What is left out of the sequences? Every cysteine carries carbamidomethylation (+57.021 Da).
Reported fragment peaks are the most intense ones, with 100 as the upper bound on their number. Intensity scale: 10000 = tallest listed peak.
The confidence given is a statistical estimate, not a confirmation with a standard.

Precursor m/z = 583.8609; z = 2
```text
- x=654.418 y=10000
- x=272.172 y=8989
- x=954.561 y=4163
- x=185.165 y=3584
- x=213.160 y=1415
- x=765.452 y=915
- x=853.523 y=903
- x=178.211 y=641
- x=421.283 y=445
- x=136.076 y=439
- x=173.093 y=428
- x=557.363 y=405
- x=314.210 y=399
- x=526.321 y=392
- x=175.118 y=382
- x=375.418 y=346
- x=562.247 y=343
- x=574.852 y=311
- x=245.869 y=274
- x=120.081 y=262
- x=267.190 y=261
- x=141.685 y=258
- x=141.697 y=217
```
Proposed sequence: LVTAQPPLLSK
Match confidence: highly likely, 90%
Modified residues: none | Chemical formula: C54H95N13O15 | Calculated mass: 1165.7071 Da | Intensity explained: 64% | From protein: Alanine--tRNA ligase (LOC113504918, A0A7E5WRG9) | Species: Trichoplusia ni | Neutral mass: 1165.707 Da | Order not shown by the fragments: L1-V2, A4-Q5, P7-K11
Peak annotations: 557.363 is y5, 654.418 is y6, 853.523 is y8, 954.561 is y9, 213.160 is b2, 314.210 is b3, 765.452 is y7-NH3, 185.165 is a2, 574.852 is precursor-H2O++, 173.093 is TA internal, 421.283 is PPLL internal

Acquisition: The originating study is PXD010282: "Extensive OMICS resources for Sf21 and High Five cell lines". Species listed for the study: Spodoptera frugiperda and Trichoplusia ni. The protease here was trypsin. The peak lists were processed by MaxQuant, which moves fragments of known charge to their 1+ m/z.